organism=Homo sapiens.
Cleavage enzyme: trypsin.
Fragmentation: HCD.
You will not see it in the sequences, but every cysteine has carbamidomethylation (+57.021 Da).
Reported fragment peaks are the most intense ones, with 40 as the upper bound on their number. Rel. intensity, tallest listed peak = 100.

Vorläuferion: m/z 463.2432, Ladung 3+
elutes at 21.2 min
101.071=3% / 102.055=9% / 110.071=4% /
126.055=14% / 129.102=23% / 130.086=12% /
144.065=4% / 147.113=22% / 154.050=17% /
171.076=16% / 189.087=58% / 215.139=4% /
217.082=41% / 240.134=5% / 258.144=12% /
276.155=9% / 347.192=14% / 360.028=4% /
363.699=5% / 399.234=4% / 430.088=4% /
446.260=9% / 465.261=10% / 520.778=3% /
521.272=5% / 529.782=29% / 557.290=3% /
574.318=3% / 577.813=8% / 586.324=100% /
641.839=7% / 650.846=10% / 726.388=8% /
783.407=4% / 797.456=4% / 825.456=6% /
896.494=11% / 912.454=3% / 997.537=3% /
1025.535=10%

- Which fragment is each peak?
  {"147.113": "y1", "276.155": "y2", "347.192": "y3", "446.260": "y4", "574.318": "y5", "465.261": "y8(2+)", "529.782": "y9(2+)", "586.324": "y10(2+)", "650.846": "y11(2+)", "217.082": "b2", "521.272": "b9(2+)", "129.102": "y1-H2O", "130.086": "y1-NH3", "258.144": "y2-H2O", "557.290": "y5-NH3", "520.778": "y9-H2O(2+)", "577.813": "y10-NH3(2+)", "641.839": "y11-H2O(2+)", "189.087": "a2", "399.234": "internal-IER", "101.071": "Q immonium", "102.055": "E immonium"}

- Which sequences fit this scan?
  1. SEIERQAQVAEK	confident